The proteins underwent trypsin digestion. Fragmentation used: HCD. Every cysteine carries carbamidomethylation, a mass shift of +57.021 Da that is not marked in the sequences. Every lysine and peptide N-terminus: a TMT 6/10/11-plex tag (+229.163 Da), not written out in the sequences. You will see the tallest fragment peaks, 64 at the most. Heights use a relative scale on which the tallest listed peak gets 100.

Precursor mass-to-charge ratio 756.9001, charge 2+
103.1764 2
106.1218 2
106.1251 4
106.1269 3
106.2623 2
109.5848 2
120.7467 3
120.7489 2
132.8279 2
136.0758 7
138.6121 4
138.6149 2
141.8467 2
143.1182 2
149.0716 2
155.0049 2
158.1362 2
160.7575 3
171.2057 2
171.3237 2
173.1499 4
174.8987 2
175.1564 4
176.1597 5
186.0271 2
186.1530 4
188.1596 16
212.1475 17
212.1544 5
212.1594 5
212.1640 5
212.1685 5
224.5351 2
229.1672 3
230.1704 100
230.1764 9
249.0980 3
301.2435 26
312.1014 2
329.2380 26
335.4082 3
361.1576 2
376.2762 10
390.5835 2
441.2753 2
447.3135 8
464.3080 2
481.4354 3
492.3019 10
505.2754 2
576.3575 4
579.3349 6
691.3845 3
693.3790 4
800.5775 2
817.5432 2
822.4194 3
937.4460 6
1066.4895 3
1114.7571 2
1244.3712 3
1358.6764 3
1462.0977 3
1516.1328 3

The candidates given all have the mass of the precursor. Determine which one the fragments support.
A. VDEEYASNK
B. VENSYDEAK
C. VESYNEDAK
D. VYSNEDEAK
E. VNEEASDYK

Candidate D: VYSNEDEAK. Number of matched b and y ions: 2 for A, 8 for B, 6 for C, 11 for D and 2 for E.

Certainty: 99%
Annotation:
- 230.17: cleaved tag
- 329.24: b1
- 301.24: a1
- 492.30: b2
- 376.28: y1
- 447.31: y2
- 136.08: Imm-Y
- 579.33: b3
- 937.45: b6
- 576.36: y3
- 693.38: b4
- 691.38: y4
- 822.42: b5
- 1066.49: b7
- 464.31: a2